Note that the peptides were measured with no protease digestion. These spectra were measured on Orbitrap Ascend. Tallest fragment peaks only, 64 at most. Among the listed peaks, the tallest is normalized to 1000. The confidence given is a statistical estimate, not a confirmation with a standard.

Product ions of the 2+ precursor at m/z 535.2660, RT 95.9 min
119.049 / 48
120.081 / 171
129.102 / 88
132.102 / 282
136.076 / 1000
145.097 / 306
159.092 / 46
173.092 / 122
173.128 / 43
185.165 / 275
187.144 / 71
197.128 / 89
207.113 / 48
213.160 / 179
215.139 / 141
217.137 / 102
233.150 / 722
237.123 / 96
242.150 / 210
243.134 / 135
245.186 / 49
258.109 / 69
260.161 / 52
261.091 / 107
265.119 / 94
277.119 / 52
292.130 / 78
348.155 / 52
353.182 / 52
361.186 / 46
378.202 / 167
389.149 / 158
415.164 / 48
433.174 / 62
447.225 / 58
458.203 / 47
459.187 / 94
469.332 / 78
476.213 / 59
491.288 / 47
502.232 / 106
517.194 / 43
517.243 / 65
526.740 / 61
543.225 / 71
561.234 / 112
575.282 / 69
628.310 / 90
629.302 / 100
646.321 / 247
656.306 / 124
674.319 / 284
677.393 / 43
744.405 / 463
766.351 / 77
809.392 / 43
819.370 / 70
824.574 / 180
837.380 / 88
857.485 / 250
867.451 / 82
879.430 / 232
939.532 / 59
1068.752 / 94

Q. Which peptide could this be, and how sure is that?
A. TAMEQLYTL, 0.99

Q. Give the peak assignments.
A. Imm-Y 136.076, y2 233.150, a2 145.097, b6 674.319, y1 132.102, a6 646.321, y7-H2O 879.430, int QL 242.150, y3-H2O 378.202, int MEQ 389.149, y2-H2O 215.139, b6-H2O 656.306, b2 173.092, b5 561.234, int ME 261.091, int MEQL 502.232, int YT-CO 237.123, int YT 265.119, b7 837.380, b5-H2O 543.225, b7-H2O 819.370, int EQ 258.109, b4 433.174, b4-H2O 415.164, y4-H2O 491.288, a7 809.392